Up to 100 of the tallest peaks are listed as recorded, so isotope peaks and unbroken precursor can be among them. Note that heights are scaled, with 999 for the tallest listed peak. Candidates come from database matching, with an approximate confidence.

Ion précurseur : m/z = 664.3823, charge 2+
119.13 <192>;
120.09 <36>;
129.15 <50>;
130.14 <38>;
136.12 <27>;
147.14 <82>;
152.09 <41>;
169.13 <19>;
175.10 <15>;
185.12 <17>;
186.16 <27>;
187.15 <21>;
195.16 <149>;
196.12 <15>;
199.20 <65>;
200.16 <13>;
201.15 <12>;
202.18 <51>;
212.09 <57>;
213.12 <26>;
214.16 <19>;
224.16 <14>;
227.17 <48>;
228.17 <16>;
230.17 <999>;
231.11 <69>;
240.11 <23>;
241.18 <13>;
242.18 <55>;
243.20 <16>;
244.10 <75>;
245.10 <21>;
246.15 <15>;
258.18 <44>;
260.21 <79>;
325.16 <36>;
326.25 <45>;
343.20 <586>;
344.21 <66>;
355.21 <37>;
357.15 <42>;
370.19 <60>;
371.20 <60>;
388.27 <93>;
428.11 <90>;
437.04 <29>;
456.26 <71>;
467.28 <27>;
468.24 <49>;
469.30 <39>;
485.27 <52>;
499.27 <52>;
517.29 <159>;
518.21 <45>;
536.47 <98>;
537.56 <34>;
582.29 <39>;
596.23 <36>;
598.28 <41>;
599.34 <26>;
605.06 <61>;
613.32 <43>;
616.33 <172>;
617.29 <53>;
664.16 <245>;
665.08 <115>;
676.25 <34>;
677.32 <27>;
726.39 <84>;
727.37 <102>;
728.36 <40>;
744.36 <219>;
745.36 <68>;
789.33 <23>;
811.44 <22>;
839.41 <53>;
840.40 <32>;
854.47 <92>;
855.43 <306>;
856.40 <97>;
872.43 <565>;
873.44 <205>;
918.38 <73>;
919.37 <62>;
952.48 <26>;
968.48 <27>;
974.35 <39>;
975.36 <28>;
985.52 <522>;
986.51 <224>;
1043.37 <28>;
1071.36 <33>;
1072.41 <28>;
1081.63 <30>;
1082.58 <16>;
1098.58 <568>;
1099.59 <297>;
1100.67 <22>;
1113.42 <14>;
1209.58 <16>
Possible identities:
  TQLIQQVEQLK [99%]
PTMs: none
Matched intensity: 68%
Bond coverage: 9 of 10
Organism: Homo sapiens
Observed mass: 1326.750 Da
Peak annotations: 129.15 y(1)-H2O, 147.14 y(1), 202.18 a(2), 212.09 b(2)-H2O, 230.17 b(2), 242.18 y(2)-H2O, 260.21 y(2), 325.16 b(3)-H2O, 326.25 b(3)-NH3, 343.20 b(3), 388.27 y(3), 456.26 b(4), 499.27 y(4)-H2O, 517.29 y(4), 518.21 y(4) iso1, 598.28 y(5)-H2O, 616.33 y(5), 617.29 y(5) iso1, 726.39 y(6)-H2O, 727.37 y(6)-NH3, 728.36 y(6)-NH3 iso1, 744.36 y(6), 745.36 y(6) iso1, 811.44 b(7), 854.47 y(7)-H2O, 855.43 y(7)-NH3, 856.40 y(7)-NH3 iso1, 872.43 y(7), 873.44 y(7) iso1, 985.52 y(8), 986.51 y(8) iso1, 1081.63 y(9)-NH3, 1082.58 y(9)-NH3 iso1, 1098.58 y(9), 1099.59 y(9) iso1

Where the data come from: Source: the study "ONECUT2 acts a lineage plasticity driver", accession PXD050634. The sample material stems from Homo sapiens. Experimental condition: treatment: Myc-Trap pull-down (bait ONECUT2-myc); extract: Myc-Trap immunoprecipitate, in-gel tryptic digest. The protease used was trypsin. Spectrometer: Orbitrap Fusion Lumos. Expect fragment mass errors of up to 0.5 m/z.